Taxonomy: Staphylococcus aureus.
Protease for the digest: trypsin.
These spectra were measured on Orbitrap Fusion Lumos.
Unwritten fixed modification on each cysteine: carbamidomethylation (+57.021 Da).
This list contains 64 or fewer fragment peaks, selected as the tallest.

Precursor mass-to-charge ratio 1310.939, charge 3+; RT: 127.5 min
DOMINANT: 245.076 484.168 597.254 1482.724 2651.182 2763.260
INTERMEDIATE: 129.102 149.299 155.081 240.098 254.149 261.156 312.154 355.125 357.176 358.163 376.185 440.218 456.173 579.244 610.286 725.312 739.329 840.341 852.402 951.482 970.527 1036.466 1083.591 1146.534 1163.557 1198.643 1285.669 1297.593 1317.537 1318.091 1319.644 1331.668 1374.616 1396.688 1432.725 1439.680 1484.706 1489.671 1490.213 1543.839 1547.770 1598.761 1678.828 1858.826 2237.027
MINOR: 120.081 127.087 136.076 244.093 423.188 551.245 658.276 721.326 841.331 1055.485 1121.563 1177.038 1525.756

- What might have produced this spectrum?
  (-17.03)-QQDELQDITLLGNQDNTYNFDYRPDVLESFDNK (firm, 99%)

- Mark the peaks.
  [(484.17, "b4"), (2651.18, "y22"), (597.25, "b5"), (1482.72, "y12"), (245.08, "int(DE)"), (840.34, "b7"), (355.13, "b3"), (2237.03, "y18"), (261.16, "y2"), (357.18, "int(LQD)"), (725.31, "b6"), (610.29, "y5"), (1036.47, "b9-18"), (951.48, "y8"), (358.16, "int(DEL)"), (129.10, "y1-18"), (240.10, "b2"), (1163.56, "y10"), (852.40, "y7"), (1146.53, "y10-17"), (376.19, "y3"), (312.15, "int(PDV)"), (456.17, "a4"), (739.33, "y6"), (1319.64, "y11"), (1489.67, "y25^2"), (579.24, "b5-18"), (1297.59, "y21^2"), (136.08, "Y immonium"), (120.08, "F immonium"), (244.09, "int(QD)"), (721.33, "y6-18")]

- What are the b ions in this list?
  b2, b3, b4, b5, b6 and b7.